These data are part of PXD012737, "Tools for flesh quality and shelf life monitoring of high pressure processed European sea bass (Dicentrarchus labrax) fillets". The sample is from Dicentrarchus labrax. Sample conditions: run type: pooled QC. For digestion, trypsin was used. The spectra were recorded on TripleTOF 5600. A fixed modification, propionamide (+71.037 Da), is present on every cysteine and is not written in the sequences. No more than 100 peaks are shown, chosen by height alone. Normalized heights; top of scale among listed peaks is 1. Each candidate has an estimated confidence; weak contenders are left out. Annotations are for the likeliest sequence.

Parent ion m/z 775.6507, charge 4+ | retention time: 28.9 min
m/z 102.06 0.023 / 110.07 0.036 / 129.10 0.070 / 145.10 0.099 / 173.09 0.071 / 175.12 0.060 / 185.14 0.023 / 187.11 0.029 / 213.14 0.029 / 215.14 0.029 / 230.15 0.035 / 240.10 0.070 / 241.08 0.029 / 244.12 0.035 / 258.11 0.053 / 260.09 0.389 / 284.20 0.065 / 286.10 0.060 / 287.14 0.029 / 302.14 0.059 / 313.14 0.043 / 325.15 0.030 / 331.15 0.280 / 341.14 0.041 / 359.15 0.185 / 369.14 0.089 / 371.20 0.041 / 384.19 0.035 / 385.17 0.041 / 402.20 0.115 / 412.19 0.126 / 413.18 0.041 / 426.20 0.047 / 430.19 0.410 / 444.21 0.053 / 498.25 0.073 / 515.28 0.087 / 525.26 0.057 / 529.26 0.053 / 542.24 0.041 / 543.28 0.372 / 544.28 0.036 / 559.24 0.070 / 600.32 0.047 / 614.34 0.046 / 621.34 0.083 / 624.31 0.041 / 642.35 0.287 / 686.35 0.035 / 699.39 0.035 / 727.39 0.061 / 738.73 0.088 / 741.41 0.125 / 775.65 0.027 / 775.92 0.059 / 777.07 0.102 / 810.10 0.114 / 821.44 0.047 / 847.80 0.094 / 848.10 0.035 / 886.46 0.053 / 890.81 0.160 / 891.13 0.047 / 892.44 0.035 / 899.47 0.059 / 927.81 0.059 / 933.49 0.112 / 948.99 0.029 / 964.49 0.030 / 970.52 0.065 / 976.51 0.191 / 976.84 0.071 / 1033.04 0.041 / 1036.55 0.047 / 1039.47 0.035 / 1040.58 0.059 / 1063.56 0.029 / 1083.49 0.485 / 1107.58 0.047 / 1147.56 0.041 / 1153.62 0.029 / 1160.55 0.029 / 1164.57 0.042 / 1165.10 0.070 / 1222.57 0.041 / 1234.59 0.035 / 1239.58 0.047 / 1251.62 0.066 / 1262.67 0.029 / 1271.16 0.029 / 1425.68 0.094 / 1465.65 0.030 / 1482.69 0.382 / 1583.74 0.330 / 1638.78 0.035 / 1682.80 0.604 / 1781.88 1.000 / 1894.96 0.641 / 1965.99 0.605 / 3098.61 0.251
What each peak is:
  621.34 y5
  821.44 y7 +SL
  1036.55 y9 +NT
  1251.62 y11 +SQ
  1107.58 y20++
  738.73 y20+++
  1165.10 y21++ +D
  810.10 y22+++ +V
  1271.16 y23++ +L
  847.80 y23+++
  890.81 y24+++ +E
  933.49 y25+++ +Q
  976.51 y26+++ +E
  173.09 b2 +TA
  302.14 b3 +E
  430.19 b4 +Q
  559.24 b5 +E
  129.10 y1-H2O
  1147.56 y10-NH3
  1234.59 y11-NH3
  686.35 y12-NH3++
  1063.56 y19-NH3++
  1262.67 y23-NH3++
  412.19 b4-H2O
  145.10 a2
  402.20 a4
  775.65 p++++
  102.06 imm(E)
  110.07 imm(H)
  976.84 y26+++ iso1
Proposed sequence: TAEQELVDASERVGLLHSQNTSLMNTKK, 90%
Modified residues: none
Calculated mass: 3098.5666 Da
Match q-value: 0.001
Order taken from the database: T1-A2, A9-H17, S18-Q19, N20-T21, S22-L23, M24-K28